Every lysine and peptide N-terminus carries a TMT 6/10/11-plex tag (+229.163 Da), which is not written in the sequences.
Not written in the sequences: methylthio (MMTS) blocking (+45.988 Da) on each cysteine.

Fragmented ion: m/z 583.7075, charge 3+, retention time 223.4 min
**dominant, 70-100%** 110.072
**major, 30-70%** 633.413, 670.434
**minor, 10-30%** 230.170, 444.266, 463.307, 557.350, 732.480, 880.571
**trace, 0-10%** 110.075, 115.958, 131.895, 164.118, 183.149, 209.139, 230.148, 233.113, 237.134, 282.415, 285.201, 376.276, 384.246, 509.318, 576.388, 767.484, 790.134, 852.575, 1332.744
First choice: VDLLPLHVGLSK, probability 99%
Modified residues: only the fixed ones
Error: +2.3 ppm
Share of listed intensity explained: 91%
Bond coverage: 10 of 11
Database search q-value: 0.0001
Precursor neutral mass: 1748.101 Da
Peak annotations: {"imm(H)": 110.072, "int(HV-28)": 209.139, "whole tag": 230.170, "int(HV)": 237.134, "y1": 376.276, "b2": 444.266, "y2": 463.307, "b7^2": 509.318, "b3": 557.350, "y3": 576.388, "y4": 633.413, "b4": 670.434, "y5": 732.480, "b5": 767.484, "a6": 852.575, "b6": 880.571}

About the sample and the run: The sample originates from Oryctolagus cuniculus. The study tests whether microflow LC-MS/MS can replace nanoflow LC-MS/MS for deep TMT-based proteomics, applied to rabbit left ventricular myocardium from severe daunorubicin-induced cardiomyopathy. Three daunorubicin-treated and three saline control rabbits were TMT-labelled, pooled, and analysed after 1D or 2D (high-pH fractionation) separation. Sample conditions: strain: New Zealand White; material: left ventricular myocardium; tmt channels: daunorubicin-treated and saline control, 3 animals each. Proteolysis: trypsin. Spectra were recorded on Q Exactive using HCD fragmentation.